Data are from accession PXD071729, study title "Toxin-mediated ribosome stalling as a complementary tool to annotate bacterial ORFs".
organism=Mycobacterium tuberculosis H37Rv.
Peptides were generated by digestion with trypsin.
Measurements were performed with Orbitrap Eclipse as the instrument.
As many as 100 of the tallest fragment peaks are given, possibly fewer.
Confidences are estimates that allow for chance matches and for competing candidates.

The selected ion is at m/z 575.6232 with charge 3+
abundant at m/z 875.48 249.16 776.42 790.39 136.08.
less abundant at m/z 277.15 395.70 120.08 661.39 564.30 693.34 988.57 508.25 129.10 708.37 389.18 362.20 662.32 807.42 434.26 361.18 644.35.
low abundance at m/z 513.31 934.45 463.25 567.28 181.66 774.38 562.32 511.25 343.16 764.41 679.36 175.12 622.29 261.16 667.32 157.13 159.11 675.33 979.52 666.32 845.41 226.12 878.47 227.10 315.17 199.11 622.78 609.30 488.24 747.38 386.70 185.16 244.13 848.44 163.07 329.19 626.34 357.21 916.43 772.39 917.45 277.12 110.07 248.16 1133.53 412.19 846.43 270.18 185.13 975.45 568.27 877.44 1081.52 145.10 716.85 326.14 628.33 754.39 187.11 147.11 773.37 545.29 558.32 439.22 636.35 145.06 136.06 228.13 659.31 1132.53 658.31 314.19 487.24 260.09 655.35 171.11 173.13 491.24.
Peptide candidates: {"DKIGVMFGSPETTTGGK": "almost certain, 99%"}
PTMs: none | Calculated mass: 1723.8451 Da | Matched intensity: 31% | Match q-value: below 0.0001 | Source protein: Protein RecA (recA, P9WHJ3) | Position in protein: 198-214 | Order taken from the database: D1-K2, G4-V5
Fragment ions:
120.08 → imm F
129.10 → y1-18
147.11 → y1
187.11 → y2-17
199.11 → b4-17^2+
226.12 → b2-18
227.10 → b2-17
244.13 → b2
261.16 → y3
270.18 → int. IGV
357.21 → b3
362.20 → y4
386.70 → y8-18^2+
389.18 → int. FGSP
395.70 → y8^2+
439.22 → y9^2+
463.25 → y5
508.25 → b10-17^2+
513.31 → b5
564.30 → y6
626.34 → b6-18
644.35 → b6
675.33 → y7-18
693.34 → y7
772.39 → y8-18
773.37 → y8-17
790.39 → y8
848.44 → b8
877.44 → y9
916.43 → y10-18
917.45 → b9-18
934.45 → y10
1081.52 → y11
Likely co-fragmented peptide: YLVDVQSVTK, 2+, precursor 576.32. Ions: y2 248.16, b2 277.15, y4 434.26, y5 562.32, y6 661.39, y7 776.42, y8 875.48, y9 988.57